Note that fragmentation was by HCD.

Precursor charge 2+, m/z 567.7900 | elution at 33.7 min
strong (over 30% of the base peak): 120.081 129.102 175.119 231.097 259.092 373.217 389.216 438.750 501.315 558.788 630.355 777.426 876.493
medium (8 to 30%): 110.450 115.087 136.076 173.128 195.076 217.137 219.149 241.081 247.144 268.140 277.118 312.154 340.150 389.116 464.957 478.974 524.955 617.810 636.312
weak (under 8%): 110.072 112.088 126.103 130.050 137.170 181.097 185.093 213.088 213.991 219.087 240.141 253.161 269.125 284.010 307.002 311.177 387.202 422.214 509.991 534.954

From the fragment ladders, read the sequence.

Precursor m/z 567.7900, charge 2+, neutral mass 1133.565 Da.

y series, C-terminal end first, starting from the mass of water plus a proton (19.018):
y1 175.119: +156.101 = R
y3 373.217: +198.098 = a mass that would fit P + T
y4 501.315: +128.098 = K
y5 630.355: +129.040 = E
y6 777.426: +147.071 = F
y7 876.493: +99.067 = V
Whole peptide (MH+) minus the last y ion: 258.08 = maybe E + E

So far the sequence reads [gap 258.08]VFEK[gap 198.098]R, with masses in place of the unread parts.

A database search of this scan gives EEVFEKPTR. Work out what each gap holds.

Gap 258.08 -> EE (258.085)
Gap 198.098 -> PT (198.100)
Calculated mass 1133.572 Da; observed 1133.565 Da.

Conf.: 99%
Peak identities:
mz,ion
112.09,immonium R-NH3
120.08,immonium F
175.12,y(1)
219.15,int(VF-CO)
231.10,a(2)
241.08,b(2)-H2O
247.14,int(VF)
259.09,b(2)
277.12,int(FE)
340.15,b(3)-H2O
373.22,y(3)
389.22,y(6)++
438.75,y(7)++
501.32,y(4)
558.79,p-H2O++
630.36,y(5)
777.43,y(6)
876.49,y(7)